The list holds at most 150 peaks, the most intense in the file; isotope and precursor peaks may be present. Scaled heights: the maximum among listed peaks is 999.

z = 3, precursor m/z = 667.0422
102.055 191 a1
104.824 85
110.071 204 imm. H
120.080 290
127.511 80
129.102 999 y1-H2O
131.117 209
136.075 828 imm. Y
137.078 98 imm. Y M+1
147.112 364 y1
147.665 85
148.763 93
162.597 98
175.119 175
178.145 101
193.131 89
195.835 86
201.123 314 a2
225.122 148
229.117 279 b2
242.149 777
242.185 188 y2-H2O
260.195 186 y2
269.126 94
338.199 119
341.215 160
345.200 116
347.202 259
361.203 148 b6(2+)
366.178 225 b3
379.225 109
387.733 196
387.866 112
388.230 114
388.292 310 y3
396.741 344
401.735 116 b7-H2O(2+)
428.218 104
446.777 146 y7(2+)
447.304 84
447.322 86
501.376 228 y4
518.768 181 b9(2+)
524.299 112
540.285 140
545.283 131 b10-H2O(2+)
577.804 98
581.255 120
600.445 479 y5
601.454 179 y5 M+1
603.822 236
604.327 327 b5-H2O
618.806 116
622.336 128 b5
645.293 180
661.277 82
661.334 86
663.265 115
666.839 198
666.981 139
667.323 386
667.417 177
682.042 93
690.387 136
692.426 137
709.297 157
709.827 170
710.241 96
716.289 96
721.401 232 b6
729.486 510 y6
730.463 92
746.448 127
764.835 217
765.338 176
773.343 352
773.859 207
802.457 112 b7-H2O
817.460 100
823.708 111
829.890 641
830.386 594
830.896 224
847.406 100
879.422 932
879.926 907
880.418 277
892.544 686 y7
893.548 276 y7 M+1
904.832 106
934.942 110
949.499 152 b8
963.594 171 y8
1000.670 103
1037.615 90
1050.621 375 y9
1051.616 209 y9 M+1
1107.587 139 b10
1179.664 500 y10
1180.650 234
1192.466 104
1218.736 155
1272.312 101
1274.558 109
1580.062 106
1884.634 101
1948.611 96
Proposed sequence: EVHKQVVESAYEVIKLK [0.99]
Modifications: none; Chemical formula: C91H151N23O27; Calculated monoisotopic mass: 1998.1150 Da; Mass error: -5.1 ppm; Explained intensity: 41%; Bonds covered: 14 of 16; Protein: L-lactate dehydrogenase A chain (LDHA, P00338); Location: 229-245; Organism: Homo sapiens; Measured neutral mass: 1998.105 Da

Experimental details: organism=Homo sapiens. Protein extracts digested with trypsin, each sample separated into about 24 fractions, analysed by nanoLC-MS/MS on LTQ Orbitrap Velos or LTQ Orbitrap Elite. Digest: trypsin. Peptide fragmentation: HCD.